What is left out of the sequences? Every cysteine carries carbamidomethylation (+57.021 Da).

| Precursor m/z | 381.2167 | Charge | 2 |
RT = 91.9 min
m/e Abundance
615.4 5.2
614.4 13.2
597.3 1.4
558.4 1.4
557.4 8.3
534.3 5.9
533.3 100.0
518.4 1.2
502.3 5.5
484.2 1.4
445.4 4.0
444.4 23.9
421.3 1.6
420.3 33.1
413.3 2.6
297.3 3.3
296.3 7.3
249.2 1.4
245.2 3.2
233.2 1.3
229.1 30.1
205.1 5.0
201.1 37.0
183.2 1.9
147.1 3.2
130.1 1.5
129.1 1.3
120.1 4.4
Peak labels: y1 = 147.1, a2 = 201.1, b2 = 229.1, b4 = 413.3, y4 = 420.3, y4 isotope = 421.3, y5 = 533.3, y5 isotope = 534.3, b6-H2O = 597.3
Suggested sequence: DLLAAMK 99%
Modified residues: none; Theoretical neutral mass: 760.4153 Da; Explained intensity: 69%; Bonds covered: 4 of 6; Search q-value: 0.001; Taxon: Bdellovibrio bacteriovorus

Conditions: Proteins were subjected to digestion with trypsin. MS/MS fragmentation: CID. Fragment m/z values are accurate only to about 0.5.